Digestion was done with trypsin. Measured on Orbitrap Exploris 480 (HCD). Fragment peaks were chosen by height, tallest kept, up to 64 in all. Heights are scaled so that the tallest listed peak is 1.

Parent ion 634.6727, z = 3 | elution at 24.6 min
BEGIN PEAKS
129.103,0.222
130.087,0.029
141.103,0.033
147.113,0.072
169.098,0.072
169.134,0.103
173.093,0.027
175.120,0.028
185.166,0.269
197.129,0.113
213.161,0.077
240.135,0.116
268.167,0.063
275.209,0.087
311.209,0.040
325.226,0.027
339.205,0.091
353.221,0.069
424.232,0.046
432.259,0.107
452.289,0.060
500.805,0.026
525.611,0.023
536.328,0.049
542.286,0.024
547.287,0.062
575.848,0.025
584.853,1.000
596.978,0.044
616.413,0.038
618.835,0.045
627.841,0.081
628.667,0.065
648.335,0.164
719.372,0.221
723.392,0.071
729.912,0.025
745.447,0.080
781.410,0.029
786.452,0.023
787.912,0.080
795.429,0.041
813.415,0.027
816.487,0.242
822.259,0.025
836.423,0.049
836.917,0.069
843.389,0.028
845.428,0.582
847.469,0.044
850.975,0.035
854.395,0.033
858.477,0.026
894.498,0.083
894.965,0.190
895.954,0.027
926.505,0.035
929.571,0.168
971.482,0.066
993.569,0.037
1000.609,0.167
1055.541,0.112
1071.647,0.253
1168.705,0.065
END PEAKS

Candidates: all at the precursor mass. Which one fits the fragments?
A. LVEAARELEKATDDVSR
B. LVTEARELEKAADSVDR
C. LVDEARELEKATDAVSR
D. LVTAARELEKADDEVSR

C
How many b and y ions does each candidate match? 4 for A, 4 for B, 15 for C and 4 for D.

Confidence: very high
Fragment ions: 175.120 [y1] | 185.166 [a2] | 213.161 [b2] | 432.259 [y4] | 525.611 [y14+++] | 547.287 [y5] | 596.978 [y16+++] | 618.835 [b11-H2O++] | 627.841 [b11++] | 628.667 [p-H2O+++] | 648.335 [y6] | 719.372 [y7] | 723.392 [y13++] | 787.912 [y14++] | 813.415 [b7] | 836.423 [y15-H2O++] | 836.917 [y15-NH3++] | 845.428 [y15++] | 847.469 [y8] | 894.965 [y16++] | 926.505 [b8] | 1055.541 [b9]
Probably co-isolated: VPAALAEELVKK (2+), giving 147.113 [y1] | 197.129 [b2] | 268.167 [b3] | 275.209 [y2] | 339.205 [b4] | 452.289 [b5] | 745.447 [y6] | 781.410 [b8] | 816.487 [y7] | 894.498 [b9] | 929.571 [y8] | 993.569 [b10] | 1000.609 [y9] | 1071.647 [y10] | 1168.705 [y11]